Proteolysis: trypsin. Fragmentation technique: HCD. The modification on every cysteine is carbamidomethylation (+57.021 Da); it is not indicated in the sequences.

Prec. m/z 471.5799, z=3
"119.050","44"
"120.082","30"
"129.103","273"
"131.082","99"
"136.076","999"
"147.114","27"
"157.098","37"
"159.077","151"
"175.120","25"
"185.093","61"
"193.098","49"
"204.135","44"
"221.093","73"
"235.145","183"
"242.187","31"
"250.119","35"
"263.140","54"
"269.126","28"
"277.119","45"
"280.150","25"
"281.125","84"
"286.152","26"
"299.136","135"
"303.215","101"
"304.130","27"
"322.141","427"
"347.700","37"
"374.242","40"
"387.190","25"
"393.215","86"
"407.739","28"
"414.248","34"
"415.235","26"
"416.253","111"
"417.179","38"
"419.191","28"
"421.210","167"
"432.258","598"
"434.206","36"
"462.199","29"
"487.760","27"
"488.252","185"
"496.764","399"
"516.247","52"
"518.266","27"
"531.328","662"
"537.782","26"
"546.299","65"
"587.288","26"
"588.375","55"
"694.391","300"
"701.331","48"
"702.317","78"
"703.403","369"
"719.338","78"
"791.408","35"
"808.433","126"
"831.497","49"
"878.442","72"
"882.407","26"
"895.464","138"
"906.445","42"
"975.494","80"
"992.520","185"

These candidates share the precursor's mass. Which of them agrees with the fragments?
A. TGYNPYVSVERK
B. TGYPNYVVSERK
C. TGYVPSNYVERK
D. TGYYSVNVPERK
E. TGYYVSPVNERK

Option C. Matched b and y ion counts: 8 for A, 7 for B, 17 for C, 6 for D and 7 for E.

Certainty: 99%
Assigned peaks:
y1	147.114
y2	303.215
y3	432.258
y4	531.328
y5	694.391
y5^2+	347.700
y6	808.433
y7	895.464
y8	992.520
y8^2+	496.764
y9^2+	546.299
b2	159.077
b3	322.141
b4	421.210
b5	518.266
b7	719.338
b8	882.407
y1-18	129.103
y3-18	414.248
y3-17	415.235
y6-17	791.408
y7-17	878.442
y8-17	975.494
y8-18^2+	487.760
y8-17^2+	488.252
y9-17^2+	537.782
b3-18	304.130
b6-18	587.288
b7-18	701.331
b7-17	702.317
a2	131.082
a4	393.215
internal-PS-28	157.098
internal-PS	185.093
internal-GY-28	193.098
internal-GY	221.093
internal-YV-28	235.145
internal-YV	263.140
internal-PSN-18	281.125
internal-ER	286.152
internal-PSN	299.136
internal-PSNY	462.199
immonium Y	136.076